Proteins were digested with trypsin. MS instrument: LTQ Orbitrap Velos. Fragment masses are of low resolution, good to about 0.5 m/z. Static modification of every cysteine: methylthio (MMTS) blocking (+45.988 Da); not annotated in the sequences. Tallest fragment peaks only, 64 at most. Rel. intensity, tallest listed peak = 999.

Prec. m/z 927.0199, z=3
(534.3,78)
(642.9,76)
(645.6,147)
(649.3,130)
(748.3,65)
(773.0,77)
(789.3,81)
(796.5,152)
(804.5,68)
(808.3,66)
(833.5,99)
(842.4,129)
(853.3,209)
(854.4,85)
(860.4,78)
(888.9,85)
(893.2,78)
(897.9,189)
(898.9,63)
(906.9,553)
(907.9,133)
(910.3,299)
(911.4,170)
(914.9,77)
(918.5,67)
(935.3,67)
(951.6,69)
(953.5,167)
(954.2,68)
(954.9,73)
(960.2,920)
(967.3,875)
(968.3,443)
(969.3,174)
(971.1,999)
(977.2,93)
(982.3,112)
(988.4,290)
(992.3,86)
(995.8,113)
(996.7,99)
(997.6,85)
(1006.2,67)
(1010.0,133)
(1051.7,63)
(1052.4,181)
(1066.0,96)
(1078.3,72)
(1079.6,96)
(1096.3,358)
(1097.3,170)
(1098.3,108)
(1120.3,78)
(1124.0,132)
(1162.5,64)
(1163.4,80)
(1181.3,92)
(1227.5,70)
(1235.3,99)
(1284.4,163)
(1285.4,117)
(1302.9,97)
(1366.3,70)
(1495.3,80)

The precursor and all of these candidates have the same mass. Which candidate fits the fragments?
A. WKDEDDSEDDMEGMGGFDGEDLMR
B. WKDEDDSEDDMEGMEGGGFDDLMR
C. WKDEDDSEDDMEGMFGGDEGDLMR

B = WKDEDDSEDDMEGMEGGGFDDLMR. The number of matched b and y ions is 18 for A, 25 for B and 16 for C.

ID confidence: confident
Matched peaks: 534.3 is y4+, 649.3 is y5+, 853.3 is y7+, 910.3 is y8+, 967.3 is y9+, 1096.3 is y10+, 1227.5 is y11+, 1284.4 is y12+, 642.9 is y12++, 995.8 is y18++, 789.3 is b6+, 1120.3 is b9+, 1235.3 is b10+, 1366.3 is b11+, 748.3 is b12++, 842.4 is b14++, 906.9 is b15++, 935.3 is b16++, 992.3 is b18++, 1066.0 is b19++, 1181.3 is b21++, 1302.9 is b23++, 1078.3 is y10-H2O+, 897.9 is b15-H2O++, 954.9 is b17-H2O++, 977.2 is a8+, 854.4 is y7+ isotope, 911.4 is y8+ isotope, 968.3 is y9+ isotope, 1097.3 is y10+ isotope, 1285.4 is y12+ isotope